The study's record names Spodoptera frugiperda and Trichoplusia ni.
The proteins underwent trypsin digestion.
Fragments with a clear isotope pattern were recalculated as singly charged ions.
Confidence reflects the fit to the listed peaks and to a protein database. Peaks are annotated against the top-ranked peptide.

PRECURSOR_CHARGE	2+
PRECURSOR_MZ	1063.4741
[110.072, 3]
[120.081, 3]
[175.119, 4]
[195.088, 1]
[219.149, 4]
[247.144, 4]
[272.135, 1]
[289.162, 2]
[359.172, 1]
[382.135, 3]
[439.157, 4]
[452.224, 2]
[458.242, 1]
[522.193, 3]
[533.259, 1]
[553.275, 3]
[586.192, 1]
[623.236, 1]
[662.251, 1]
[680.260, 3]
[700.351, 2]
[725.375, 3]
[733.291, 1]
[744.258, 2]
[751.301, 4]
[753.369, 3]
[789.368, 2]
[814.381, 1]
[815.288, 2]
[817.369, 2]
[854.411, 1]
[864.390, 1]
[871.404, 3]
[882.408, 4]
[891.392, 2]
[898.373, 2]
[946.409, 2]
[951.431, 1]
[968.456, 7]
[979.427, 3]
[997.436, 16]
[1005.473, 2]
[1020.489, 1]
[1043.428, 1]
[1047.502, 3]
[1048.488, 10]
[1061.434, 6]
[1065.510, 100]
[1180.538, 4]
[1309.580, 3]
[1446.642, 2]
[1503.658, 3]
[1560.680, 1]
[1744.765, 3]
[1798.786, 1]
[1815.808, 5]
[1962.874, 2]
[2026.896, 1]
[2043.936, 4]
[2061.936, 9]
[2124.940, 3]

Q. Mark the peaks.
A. 110.07 [Imm-H]; 120.08 [Imm-F]; 175.12 [y1+]; 195.09 [int GH]; 219.15 [a2+]; 247.14 [b2+]; 272.14 [y2-NH3+]; 289.16 [y2+]; 382.14 [int HED]; 439.16 [int GHED]; 452.22 [y3+]; 458.24 [b5-H2O+]; 533.26 [y9++]; 553.28 [y4+]; 753.37 [b8-CH4SO+]; 789.37 [a8+]; 814.38 [y6+]; 817.37 [b8+]; 871.40 [y7+]; 882.41 [b9-CH4SO+]; 946.41 [b9+]; 951.43 [y8-NH3+]; 968.46 [y8+]; 997.44 [b10-CH4SO+]; 1043.43 [b10-H2O+]; 1047.50 [y9-H2O+]; 1048.49 [y9-NH3+]; 1061.43 [b10+]; 1065.51 [y9+]; 1180.54 [y10+]; 1309.58 [y11+]; 1446.64 [y12+]; 1503.66 [y13+]; 1744.77 [y16-CH4SO+]; 1815.81 [y17-CH4SO+]; 1962.87 [y18-CH4SO+]

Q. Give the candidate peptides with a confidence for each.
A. VFAGTM[+15.9949]GHEDPPGNFTYNR 99%